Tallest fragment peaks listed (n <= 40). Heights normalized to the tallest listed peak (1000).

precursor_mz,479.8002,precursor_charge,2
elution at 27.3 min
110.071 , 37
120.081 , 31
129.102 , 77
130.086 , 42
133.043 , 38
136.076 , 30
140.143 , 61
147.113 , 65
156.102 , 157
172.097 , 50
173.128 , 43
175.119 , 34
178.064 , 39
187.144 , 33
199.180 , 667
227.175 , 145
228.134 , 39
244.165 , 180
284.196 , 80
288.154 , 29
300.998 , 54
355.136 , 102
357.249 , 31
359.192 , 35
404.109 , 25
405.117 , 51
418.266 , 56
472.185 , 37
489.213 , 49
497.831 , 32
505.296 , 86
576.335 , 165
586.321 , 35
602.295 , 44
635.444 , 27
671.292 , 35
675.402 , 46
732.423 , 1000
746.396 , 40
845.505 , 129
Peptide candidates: {"IIGVASK(+72.02)AK": "90%"}
PTMs: lactylation on K7
Monoisotopic mass: 957.5859 Da
Share of listed intensity explained: 67%
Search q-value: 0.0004
Precursor neutral mass: 957.586 Da
Order not shown by the fragments: K7-A8
Assignments: y1-H2O 129.102, y1-NH3 130.086, y1 147.113, a2 199.180, b2 227.175, GVA internal 228.134, b3 284.196, SK(+72.02) internal 288.154, ASK(+72.02) internal 359.192, y3 418.266, y4 505.296, y5 576.335, y6 675.402, y7 732.423, y8 845.505

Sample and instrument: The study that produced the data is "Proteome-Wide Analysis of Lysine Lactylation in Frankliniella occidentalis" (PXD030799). The sample comes from Frankliniella sp. BIOUG14947-G11. Conditions of this sample: material: whole insect; extract: anti-lactyllysine immunoaffinity enrichment. The enzyme used for digestion was trypsin. Recorded with HCD fragmentation (instrument: Q Exactive HF).